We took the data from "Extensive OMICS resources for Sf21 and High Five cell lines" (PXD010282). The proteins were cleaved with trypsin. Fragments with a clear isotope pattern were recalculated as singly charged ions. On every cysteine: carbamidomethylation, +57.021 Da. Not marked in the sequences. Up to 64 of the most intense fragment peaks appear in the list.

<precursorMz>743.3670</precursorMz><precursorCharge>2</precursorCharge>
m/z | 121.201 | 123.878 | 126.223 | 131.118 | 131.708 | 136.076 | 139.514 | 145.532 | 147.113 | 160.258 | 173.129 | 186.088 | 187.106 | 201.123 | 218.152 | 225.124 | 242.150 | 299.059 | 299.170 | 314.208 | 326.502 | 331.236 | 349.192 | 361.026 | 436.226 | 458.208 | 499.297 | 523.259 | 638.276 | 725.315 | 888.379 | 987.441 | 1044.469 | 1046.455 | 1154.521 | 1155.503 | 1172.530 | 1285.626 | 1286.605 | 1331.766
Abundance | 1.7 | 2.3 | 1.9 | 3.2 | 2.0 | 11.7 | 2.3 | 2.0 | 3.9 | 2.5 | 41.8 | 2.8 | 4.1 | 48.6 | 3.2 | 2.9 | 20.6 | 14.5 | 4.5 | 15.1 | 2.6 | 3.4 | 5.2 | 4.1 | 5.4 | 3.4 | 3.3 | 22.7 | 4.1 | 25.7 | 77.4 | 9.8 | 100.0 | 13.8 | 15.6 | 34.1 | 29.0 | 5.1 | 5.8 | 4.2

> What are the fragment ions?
{"147.113": "y1+ +K", "218.152": "y2+ +A", "349.192": "y3+ +M", "436.226": "y4+ +S", "523.259": "y5+ +S", "638.276": "y6+ +D", "725.315": "y7+ +S", "888.379": "y8+ +Y", "987.441": "y9+ +V", "1044.469": "y10+ +G", "1172.530": "y11+ +Q", "1285.626": "y12+ +L", "201.123": "b2+ +SL", "314.208": "b3+ +L", "499.297": "b5+ +QG", "1154.521": "y11-H2O+", "1155.503": "y11-NH3+", "173.129": "a2+", "186.088": "QG internal", "242.150": "LQ internal", "299.170": "LQG internal", "136.076": "immonium Y"}

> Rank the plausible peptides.
SLLQGVYSDSSMAK, secure

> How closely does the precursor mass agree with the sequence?
The deviation from the calculated m/z of 743.3663 is +0.9 ppm.

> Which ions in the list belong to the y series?
y1, y2, y3, y4, y5, y6, y7, y8, y9, y10, y11 and y12.